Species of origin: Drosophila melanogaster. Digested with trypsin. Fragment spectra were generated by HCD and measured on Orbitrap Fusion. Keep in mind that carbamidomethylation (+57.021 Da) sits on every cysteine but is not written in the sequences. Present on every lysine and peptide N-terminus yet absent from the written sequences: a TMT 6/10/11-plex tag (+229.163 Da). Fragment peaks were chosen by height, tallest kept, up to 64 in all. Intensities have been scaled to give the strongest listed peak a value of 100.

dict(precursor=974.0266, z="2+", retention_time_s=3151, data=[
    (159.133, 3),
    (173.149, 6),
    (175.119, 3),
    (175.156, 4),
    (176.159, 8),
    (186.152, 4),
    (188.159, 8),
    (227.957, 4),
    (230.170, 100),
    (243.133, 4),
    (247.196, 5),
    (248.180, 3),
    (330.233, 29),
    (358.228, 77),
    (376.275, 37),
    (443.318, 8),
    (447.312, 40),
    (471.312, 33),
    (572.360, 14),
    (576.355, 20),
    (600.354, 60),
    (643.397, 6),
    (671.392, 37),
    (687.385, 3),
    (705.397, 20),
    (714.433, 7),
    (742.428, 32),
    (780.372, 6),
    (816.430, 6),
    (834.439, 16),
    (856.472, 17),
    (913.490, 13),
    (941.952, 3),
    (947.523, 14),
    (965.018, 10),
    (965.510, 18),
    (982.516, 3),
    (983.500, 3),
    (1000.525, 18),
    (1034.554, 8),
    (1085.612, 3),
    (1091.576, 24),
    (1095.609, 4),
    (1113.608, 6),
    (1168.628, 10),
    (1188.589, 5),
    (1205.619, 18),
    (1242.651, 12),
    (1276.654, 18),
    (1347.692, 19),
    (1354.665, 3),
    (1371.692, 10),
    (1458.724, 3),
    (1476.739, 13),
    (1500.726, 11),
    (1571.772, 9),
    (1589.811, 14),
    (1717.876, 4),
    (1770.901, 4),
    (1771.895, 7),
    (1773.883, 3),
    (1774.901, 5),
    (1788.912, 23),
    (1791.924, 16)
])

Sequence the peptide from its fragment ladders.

The precursor's neutral mass is 1946.039 Da, given m/z 974.0266 and charge 2+.

The y ladder begins at 19.018 (water plus a proton) and is read from the C-terminus:
y1 376.275: +357.257 = K(+229.16)
y2 447.312: +71.037 = A
y3 576.355: +129.043 = E
y4 705.397: +129.042 = E
y5 834.439: +129.042 = E
y6 947.523: +113.084 = L/I
y7 1034.554: +87.031 = S
y8 1091.576: +57.022 = G
y9 1205.619: +114.043 = N
y10 1276.654: +71.035 = A
y11 1347.692: +71.038 = A
y12 1476.739: +129.047 = E
y13 1589.811: +113.072 = L/I
The last y ion falls 357.23 short of MH+, which corresponds to Q with the terminal +229.16

b series from the N-terminal end, starting value H+ (1.007):
b1 358.228: +357.221 = Q with the terminal +229.16
b2 471.312: +113.084 = L/I
b3 600.354: +129.042 = E
b4 671.392: +71.038 = A
b5 742.428: +71.036 = A
b6 856.472: +114.044 = N
b7 913.490: +57.018 = G
b8 1000.525: +87.035 = S
b9 1113.608: +113.083 = L/I
b10 1242.651: +129.043 = E
b11 1371.692: +129.041 = E
b12 1500.726: +129.034 = E
b13 1571.772: +71.046 = A
End of the b ladder to MH+ - H2O: 357.26 = K(+229.16)

The assignment is QLEAANGSLEEEAK, and calculation gives its mass as 1946.036 Da. Caveat: nothing in these steps tells L from I.

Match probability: 99%
Assignments: 376.275 (y1 +K); 447.312 (y2 +A); 576.355 (y3 +E); 705.397 (y4 +E); 834.439 (y5 +E); 947.523 (y6 +L); 1034.554 (y7 +S); 1091.576 (y8 +G); 1205.619 (y9 +N); 1276.654 (y10 +A); 1347.692 (y11 +A); 1476.739 (y12 +E); 1589.811 (y13 +L); 358.228 (b1 +Q); 471.312 (b2 +L); 600.354 (b3 +E); 671.392 (b4 +A); 742.428 (b5 +A); 856.472 (b6 +N); 913.490 (b7 +G); 1000.525 (b8 +S); 1113.608 (b9 +L); 1242.651 (b10 +E); 1371.692 (b11 +E); 1500.726 (b12 +E); 1571.772 (b13 +A); 687.385 (y4-H2O); 816.430 (y5-H2O); 1188.589 (y9-NH3); 1458.724 (y12-H2O); 982.516 (b8-H2O); 983.500 (b8-NH3); 1354.665 (b11-NH3); 330.233 (a1); 443.318 (a2); 572.360 (a3); 643.397 (a4); 714.433 (a5); 1085.612 (a9); 965.018 (precursor-H2O²⁺); 965.510 (precursor-NH3²⁺); 243.133 (int(LE)); 230.170 (cleaved tag)